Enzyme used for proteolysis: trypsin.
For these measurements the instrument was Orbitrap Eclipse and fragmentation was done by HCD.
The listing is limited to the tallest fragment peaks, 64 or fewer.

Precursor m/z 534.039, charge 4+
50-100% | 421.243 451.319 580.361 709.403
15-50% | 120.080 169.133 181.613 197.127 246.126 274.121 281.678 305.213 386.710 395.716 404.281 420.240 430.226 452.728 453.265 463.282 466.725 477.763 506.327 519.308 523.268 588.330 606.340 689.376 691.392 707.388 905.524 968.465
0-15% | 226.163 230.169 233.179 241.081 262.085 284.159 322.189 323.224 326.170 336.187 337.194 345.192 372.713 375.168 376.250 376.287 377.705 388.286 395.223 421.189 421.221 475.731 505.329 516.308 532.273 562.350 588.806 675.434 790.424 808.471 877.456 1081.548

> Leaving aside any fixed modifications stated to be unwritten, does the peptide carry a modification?
Yes; a TMTpro tag on the N-terminus, carbamidomethylation on C6 and a TMTpro tag on K13.

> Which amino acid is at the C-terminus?
Residue: lysine (K).

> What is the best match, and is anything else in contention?
1) [TMTpro]-VDSTTC[Carbamidomethyl]LFPVEEK[TMTpro], secure

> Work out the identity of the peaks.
[(120.080, "immonium F"), (169.133, "int PV-28"), (197.127, "int PV"), (226.163, "y1^2"), (246.126, "int C[Carbamidomethyl]L-28"), (262.085, "int TC[Carbamidomethyl]"), (274.121, "int C[Carbamidomethyl]L"), (281.678, "y2-18^2"), (305.213, "tag ion"), (326.170, "int PVE"), (375.168, "int TC[Carbamidomethyl]L"), (376.287, "a1"), (404.281, "b1"), (421.189, "int C[Carbamidomethyl]LF"), (451.319, "y1"), (453.265, "y5^2"), (519.308, "b2"), (562.350, "y2-18"), (580.361, "y2"), (588.330, "b3-18"), (606.340, "b3"), (689.376, "b4-18"), (691.392, "y3-18"), (707.388, "b4"), (709.403, "y3"), (790.424, "b5-18"), (808.471, "y4"), (905.524, "y5"), (968.465, "b6"), (1081.548, "b7")]

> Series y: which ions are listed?
y1, y2, y3, y4 and y5.

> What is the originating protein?
Glutamine--fructose-6-phosphate aminotransferase [isomerizing] 1 (GFPT1, Q06210), residues 259 to 271.

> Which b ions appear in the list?
b1, b2, b3, b4, b6 and b7.